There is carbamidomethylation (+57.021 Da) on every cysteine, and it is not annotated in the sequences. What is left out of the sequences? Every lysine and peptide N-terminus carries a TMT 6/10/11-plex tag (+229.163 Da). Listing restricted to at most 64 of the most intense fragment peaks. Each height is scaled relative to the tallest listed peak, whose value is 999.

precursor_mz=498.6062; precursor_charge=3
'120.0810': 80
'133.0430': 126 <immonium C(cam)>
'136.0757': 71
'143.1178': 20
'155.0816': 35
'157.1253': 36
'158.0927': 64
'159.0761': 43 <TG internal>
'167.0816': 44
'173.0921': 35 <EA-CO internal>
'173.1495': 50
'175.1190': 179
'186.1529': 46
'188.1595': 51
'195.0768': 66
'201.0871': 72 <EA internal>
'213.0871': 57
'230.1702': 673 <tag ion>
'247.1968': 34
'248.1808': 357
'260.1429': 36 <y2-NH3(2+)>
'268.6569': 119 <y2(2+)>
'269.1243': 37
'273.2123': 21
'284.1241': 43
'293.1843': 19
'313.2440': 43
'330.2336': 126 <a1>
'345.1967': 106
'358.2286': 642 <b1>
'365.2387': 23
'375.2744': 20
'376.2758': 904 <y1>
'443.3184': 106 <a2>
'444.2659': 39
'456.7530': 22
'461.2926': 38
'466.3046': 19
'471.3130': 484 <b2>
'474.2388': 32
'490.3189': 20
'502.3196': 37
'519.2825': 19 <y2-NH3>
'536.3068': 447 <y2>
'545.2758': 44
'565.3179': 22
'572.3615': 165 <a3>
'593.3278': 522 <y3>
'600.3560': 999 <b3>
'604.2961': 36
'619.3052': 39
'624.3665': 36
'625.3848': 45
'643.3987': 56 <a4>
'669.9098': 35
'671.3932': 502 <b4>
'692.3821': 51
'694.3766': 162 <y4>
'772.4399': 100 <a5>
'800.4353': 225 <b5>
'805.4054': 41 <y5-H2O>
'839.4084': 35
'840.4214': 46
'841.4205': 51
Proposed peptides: {"QLEAETGCK": "high"}
PTMs: only the fixed ones
Molecular formula: C57[13C]8H110N14[15N]2O21S
Calculated mass: 1492.7961 Da
Bonds covered: 8 of 8
Protein match: KH domain-containing RNA-binding protein QKI (QKI, Q96PU8)
Residues: 112-120

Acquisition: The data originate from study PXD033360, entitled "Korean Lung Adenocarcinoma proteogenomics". Species sampled: Homo sapiens. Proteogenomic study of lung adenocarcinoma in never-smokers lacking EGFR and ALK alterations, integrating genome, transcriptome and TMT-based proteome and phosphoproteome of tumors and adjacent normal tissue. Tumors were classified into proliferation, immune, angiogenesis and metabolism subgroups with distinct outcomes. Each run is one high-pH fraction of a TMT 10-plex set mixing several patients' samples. The sample: material: lung tissue; clinical group: never-smoker lung adenocarcinoma without EGFR or ALK alteration; extract: tryptic peptides, high-pH reversed-phase fraction, global proteome; fraction: 4. Enzyme used for proteolysis: trypsin. Recorded with HCD fragmentation (instrument: Q Exactive).